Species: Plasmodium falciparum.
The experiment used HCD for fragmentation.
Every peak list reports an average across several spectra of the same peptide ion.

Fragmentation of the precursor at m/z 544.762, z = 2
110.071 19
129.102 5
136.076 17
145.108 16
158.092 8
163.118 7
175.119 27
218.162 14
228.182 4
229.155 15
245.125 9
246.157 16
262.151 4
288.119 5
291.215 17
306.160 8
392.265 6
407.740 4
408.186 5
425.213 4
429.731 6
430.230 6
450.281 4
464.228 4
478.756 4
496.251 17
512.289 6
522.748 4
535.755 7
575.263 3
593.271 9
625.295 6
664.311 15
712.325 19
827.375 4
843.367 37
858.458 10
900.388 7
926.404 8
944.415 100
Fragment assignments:
175.119,y1
262.151,y2
425.213,y3
496.251,y4
625.295,y5
712.325,y6
843.367,y7
246.157,b1
464.228,b3
593.271,b4
664.311,b5
827.375,b6
158.092,y1-NH3
245.125,y2-NH3
408.186,y3-NH3
575.263,b4-H2O
218.162,a1
535.755,prec-H2O++
288.119,int. SEA
136.076,immonium Y
145.108,whole tag
Interpretation: [iTRAQ4plex]-TMSEAYSR, probability 99%
Elemental formula: C42[13C]3H73N12[15N]O16S
Calculated mass: 1087.5090 Da
Share of listed intensity explained: 51%
Bond coverage: 7 of 7
Stretches of unproven order: none